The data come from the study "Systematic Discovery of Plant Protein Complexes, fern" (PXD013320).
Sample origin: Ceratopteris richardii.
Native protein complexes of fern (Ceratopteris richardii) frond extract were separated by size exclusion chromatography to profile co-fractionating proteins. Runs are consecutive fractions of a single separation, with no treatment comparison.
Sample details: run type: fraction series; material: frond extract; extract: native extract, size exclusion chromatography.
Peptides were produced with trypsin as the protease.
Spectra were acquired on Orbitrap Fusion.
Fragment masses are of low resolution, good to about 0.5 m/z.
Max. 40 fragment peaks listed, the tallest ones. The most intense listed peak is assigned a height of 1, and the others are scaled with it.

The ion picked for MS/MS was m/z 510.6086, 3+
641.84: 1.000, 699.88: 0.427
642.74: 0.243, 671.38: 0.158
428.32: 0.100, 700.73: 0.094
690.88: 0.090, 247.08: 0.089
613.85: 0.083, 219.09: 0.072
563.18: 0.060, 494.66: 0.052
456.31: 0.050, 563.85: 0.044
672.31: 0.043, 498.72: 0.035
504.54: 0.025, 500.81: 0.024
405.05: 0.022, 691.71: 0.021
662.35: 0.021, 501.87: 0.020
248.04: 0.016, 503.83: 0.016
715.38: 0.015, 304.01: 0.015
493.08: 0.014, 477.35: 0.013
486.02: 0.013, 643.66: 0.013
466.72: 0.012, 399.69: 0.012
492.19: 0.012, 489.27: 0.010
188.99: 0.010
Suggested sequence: MGDTVDIVGLRPTR (very strong)
Mods: none; Calculated monoisotopic mass: 1528.8032 Da; Precursor mass error: +0.5 ppm; Explained intensity: 27%; Bonds covered: 4 of 13; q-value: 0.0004; Protein: Elongation factor Tu (KP509_10G078000, A0A8T2TYX6); Taxon: Ceratopteris richardii; Neutral mass: 1528.804 Da; Residues the ladder does not order: M1-G2, T4-V5, D6-V8, G9-R14
Peak identities:
b5: 504.54
y11++: 613.85
y12++: 671.38
y6: 699.88
y6 isotope: 700.73